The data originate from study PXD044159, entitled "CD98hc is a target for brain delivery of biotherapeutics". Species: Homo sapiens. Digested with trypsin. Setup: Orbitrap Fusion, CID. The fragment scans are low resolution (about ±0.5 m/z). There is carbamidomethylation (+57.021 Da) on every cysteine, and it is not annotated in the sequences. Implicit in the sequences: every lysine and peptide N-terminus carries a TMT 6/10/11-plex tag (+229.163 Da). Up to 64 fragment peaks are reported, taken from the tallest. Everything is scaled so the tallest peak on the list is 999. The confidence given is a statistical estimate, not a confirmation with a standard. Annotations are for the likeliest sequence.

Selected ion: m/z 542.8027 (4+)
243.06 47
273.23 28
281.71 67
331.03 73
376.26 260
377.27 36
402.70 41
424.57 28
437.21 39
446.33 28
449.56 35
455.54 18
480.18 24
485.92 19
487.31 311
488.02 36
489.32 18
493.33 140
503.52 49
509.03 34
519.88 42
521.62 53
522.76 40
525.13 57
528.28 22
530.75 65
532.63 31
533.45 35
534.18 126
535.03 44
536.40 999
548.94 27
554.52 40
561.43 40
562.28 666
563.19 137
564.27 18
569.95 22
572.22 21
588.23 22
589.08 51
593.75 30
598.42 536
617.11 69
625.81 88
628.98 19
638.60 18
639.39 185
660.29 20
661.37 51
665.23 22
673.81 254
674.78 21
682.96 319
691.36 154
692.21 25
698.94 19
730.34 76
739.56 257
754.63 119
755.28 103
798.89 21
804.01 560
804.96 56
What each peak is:
| m/z | ion |
|---|---|
| 376.26 | y(1) |
| 534.18 | b(8)²⁺ |
| 562.28 | y(2) |
| 563.19 | y(2) 13C |
| 639.39 | b(10)²⁺ |
| 673.81 | b(11)-H2O²⁺ |
| 682.96 | b(11)²⁺ |
| 691.36 | y(3) |
| 692.21 | y(3) 13C |
| 739.56 | b(12)²⁺ |
| 804.01 | b(13)²⁺ |
Sequence: CLIHDGAAPISLEWK
Reliability: 0.99
PTMs: only the fixed ones | Calculated mass: 2167.1865 Da | Mass error: -2.2 ppm | Intensity explained: 43% | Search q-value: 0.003 | Organism: Homo sapiens | Measured neutral mass: 2167.182 Da